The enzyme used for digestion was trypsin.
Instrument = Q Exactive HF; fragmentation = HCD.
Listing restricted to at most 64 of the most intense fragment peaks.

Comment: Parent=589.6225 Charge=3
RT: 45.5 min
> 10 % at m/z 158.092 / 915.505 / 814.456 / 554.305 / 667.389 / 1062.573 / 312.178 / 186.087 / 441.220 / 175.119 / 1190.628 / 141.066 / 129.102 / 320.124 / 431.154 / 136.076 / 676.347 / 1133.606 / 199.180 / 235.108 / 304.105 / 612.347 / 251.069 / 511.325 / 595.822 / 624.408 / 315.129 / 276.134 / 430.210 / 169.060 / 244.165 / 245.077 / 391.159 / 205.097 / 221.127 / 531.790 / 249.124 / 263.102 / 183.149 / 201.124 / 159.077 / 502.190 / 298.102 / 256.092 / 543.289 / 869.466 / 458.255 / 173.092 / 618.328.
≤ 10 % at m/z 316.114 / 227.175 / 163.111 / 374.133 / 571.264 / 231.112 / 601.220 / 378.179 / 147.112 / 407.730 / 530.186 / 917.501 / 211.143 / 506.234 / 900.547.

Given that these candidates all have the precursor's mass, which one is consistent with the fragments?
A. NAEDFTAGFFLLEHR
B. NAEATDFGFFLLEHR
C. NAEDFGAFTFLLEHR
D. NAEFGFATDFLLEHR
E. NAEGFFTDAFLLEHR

Answer: C, NAEDFGAFTFLLEHR.

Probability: 99%
Assignments:
| m/z | ion |
|---|---|
| 175.119 | y1 |
| 312.178 | y2 |
| 441.220 | y3 |
| 554.305 | y4 |
| 667.389 | y5 |
| 814.456 | y6 |
| 407.730 | y6++ |
| 915.505 | y7 |
| 458.255 | y7++ |
| 1062.573 | y8 |
| 531.790 | y8++ |
| 1133.606 | y9 |
| 1190.628 | y10 |
| 595.822 | y10++ |
| 186.087 | b2 |
| 315.129 | b3 |
| 169.060 | b2-NH3 |
| 298.102 | b3-NH3 |
| 158.092 | a2 |
| 199.180 | int(LL-CO) |
| 205.097 | int(FG) |
| 221.127 | int(FT-CO) |
| 227.175 | int(LL) |
| 231.112 | int(FT-H2O) |
| 235.108 | int(DF-CO) |
| 245.077 | int(ED) |
| 249.124 | int(FT) |
| 263.102 | int(DF) |
| 276.134 | int(FGA) |
| 316.114 | int(AED) |
| 320.124 | int(DFG) |
| 391.159 | int(DFGA) |